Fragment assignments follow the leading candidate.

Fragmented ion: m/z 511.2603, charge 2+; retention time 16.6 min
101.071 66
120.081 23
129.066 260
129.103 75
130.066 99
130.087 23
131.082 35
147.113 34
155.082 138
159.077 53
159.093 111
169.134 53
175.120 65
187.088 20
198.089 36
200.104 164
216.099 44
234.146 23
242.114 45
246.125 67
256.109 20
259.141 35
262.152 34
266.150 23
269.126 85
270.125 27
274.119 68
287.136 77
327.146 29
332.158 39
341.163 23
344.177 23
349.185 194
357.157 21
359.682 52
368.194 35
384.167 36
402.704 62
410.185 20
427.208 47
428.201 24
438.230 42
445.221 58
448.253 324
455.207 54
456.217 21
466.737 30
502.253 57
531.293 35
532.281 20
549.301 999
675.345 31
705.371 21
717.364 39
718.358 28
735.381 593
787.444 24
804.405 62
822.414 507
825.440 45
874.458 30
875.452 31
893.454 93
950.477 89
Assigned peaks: 101.071 a2, 129.066 b2, 131.082 internal-AS-28, 159.077 internal-AS, 159.093 imm. W, 175.120 y1, 198.089 internal-GAS-18, 200.104 b3, 216.099 internal-GAS, 246.125 internal-SW-28, 256.109 internal-SW-18, 259.141 a4, 262.152 y2, 266.150 y5-18^2+, 269.126 b4-18, 274.119 internal-SW, 287.136 b4, 332.158 y3-17, 349.185 y3, 359.682 y6-17^2+, 368.194 y6^2+, 402.704 y7-18^2+, 448.253 y4, 455.207 b5-18, 466.737 y9-18^2+, 502.253 p-18^2+, 531.293 y5-18, 549.301 y5, 717.364 y6-18, 718.358 y6-17, 735.381 y6, 804.405 y7-18, 822.414 y7, 893.454 y8, 950.477 y9
Proposed sequence: AGASWTVSSR
Confidence in the match: confident, 99%
Modified residues: none | Share of listed intensity explained: 80% | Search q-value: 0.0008 | From protein: Fe-S oxidoreductase (SAMN02745219_02671, A0A1M6JQL7) | Neutral mass: 1020.506 Da | Stretches of unproven order: none

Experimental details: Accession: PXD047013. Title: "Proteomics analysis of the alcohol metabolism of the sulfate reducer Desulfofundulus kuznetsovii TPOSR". The analysed material came from Desulfofundulus sp. TPOSR. Experimental condition: strain: TPOSR (DSM 110707); genome: GCF_011393055.1; material: cells; treatment: lactate (20 mM) as electron donor; time: mid-exponential phase. Proteolytic enzyme: trypsin. Setup: Orbitrap Exploris 480, HCD.